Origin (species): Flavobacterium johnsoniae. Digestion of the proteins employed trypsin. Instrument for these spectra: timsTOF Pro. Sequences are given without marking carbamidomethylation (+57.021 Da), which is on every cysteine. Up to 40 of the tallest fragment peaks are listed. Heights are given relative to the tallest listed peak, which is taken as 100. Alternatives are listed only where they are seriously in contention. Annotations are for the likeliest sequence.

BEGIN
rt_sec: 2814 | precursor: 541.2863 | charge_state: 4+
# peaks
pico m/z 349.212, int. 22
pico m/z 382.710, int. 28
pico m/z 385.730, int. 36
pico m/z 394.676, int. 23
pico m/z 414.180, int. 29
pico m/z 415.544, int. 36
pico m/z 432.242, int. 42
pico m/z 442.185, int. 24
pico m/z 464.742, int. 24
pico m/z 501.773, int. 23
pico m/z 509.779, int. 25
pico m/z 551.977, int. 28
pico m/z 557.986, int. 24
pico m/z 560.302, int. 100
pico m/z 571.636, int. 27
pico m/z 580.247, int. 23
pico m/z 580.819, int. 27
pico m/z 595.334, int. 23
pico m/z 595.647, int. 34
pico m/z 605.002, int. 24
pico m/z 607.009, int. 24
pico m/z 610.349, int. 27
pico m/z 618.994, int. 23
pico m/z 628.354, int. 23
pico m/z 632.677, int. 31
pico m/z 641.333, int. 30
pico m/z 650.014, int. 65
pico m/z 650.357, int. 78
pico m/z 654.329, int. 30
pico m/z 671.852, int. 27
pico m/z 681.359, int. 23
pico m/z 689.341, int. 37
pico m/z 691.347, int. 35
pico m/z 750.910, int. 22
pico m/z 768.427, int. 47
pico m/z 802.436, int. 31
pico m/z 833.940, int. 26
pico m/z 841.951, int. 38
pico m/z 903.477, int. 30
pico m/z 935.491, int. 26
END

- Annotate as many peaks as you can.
  349.212: y3
414.180: int. EFH
501.773: y9++
557.986: y15+++
560.302: y5
607.009: y16+++
650.014: y17+++
671.852: b12-H2O++
689.341: y6
802.436: y7
903.477: y8

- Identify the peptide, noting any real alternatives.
  #1 DVEFHGKPLHVTIEPNTTK (99%)

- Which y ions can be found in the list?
  y3, y5, y6, y7, y8, y9, y15, y16 and y17.

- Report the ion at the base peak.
  The peak at m/z 560.302 is y5: the last 5 residues (PNTTK), charge 1+.

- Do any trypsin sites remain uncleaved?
  Zero.